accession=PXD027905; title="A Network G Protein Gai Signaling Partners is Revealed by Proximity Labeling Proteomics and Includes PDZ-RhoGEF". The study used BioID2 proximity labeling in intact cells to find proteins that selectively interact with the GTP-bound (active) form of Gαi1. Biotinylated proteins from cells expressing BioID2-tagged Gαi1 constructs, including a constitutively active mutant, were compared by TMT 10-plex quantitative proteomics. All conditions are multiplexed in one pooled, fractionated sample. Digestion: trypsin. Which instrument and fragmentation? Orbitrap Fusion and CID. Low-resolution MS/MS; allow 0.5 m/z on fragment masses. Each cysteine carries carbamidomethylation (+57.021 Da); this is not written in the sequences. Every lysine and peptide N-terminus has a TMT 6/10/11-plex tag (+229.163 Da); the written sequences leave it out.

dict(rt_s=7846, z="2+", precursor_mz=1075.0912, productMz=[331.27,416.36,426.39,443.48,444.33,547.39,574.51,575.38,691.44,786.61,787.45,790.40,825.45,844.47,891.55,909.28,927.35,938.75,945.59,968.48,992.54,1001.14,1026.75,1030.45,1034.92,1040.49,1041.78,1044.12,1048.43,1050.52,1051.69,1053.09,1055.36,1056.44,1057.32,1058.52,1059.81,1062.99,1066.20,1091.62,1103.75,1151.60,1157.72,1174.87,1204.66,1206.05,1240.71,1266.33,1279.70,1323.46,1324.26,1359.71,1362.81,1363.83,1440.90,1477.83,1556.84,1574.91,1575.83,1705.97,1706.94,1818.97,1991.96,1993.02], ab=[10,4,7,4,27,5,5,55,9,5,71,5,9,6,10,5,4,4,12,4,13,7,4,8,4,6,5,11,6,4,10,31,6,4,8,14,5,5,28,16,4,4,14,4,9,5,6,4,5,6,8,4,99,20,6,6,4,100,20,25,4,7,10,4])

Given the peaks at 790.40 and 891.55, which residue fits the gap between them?
A difference of 101.15 is observed; it matches threonine (T), residue mass 101.05.

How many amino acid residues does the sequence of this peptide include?
Residues: 18.

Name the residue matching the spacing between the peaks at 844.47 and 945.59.
Gap of 101.12 observed, consistent with residue mass 101.05 for threonine (T).

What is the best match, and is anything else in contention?
TIMPDGTIVTTVTTVQSR (0.99)

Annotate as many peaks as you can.
y15 1574.91
y13 1362.81
b5 787.45
b3 575.38
p-H2O 2+ 1066.20
b2 444.33
y16 1705.97
y15 isotope 1575.83
y13 isotope 1363.83
y10 1091.62
b9 1157.72
b8 1058.52
y9 992.54
b7 945.59
y8 891.55
b1 331.27
y11 1204.66
y6 691.44
b2-H2O 426.39
y17 1818.97
b10-H2O 1240.71
b8-H2O 1040.49
b12-H2O 1440.90
y14 1477.83
b6 844.47
y7 790.40
a3 547.39
y15-H2O 1556.84
y16 isotope 1706.94
a2 416.36
b11 1359.71

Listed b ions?
b1, b2, b3, b5, b6, b7, b8, b9 and b11.